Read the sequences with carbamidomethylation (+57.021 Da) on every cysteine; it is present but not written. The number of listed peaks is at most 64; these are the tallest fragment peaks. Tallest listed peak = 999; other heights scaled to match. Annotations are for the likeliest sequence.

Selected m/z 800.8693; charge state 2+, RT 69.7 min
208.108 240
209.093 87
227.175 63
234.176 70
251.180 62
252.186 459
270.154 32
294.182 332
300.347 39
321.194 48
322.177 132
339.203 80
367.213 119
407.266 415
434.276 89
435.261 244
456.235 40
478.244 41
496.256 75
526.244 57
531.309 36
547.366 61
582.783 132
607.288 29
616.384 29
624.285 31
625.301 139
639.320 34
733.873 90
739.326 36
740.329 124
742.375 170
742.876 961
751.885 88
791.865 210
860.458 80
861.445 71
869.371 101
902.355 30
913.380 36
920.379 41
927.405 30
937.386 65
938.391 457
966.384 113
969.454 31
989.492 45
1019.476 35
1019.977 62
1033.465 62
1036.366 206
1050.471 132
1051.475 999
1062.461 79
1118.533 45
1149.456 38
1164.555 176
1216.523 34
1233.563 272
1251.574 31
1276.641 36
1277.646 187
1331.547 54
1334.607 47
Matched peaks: {"y2": 252.186, "y3": 367.213, "y4": 496.256, "y5": 625.301, "y6": 740.329, "y7": 869.371, "y8": 1036.366, "y9": 1149.456, "b3": 339.203, "y2-H2O": 234.176, "y4-H2O": 478.244, "y5-H2O": 607.288, "y8-H3PO4": 938.391, "y9-H3PO4": 1051.475, "y9-H3PO4(2+)": 526.244, "y10-H3PO4": 1164.555, "y10-H3PO4(2+)": 582.783, "y11-H3PO4": 1277.646, "y11-H3PO4(2+)": 639.320, "b2-H2O": 208.108, "b2-NH3": 209.093, "b3-H2O": 321.194, "b3-NH3": 322.177, "b4-H2O": 434.276, "b4-NH3": 435.261, "b5-H2O": 547.366, "b10-H2O": 1216.523, "b11-H3PO4": 1251.574, "b11-H2O": 1331.547, "p-H3PO4(2+)": 751.885, "p-H2O(2+)": 791.865, "int. LL": 227.175}
Candidate: QPLLLS[Phospho]EDEEDTK[Label:2H(4)]
Confidence: 0.99
Modifications: phosphorylation on S6 and a SILAC label on K13 | Theoretical neutral mass: 1599.7219 Da | Error: +1.4 ppm | Backbone bonds with an ion: 9 of 12 | Precursor neutral mass: 1599.724 Da | Order not fixed by the main ion series: Q1-L3, T12-K13

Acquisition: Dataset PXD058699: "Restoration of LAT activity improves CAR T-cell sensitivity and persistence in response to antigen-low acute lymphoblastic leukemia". Species sampled: Homo sapiens. Experimental condition: strain: Jurkat (CD22BBz CAR clone) co-incubated with NALM6; material: cells; time: 15 min co-incubation; extract: phosphopeptides (TiO2 and Fe-NTA enrichment); fraction: high pH fraction 6. Peptides were produced with trypsin as the protease. Fragmentation: HCD; instrument: Q Exactive HF-X.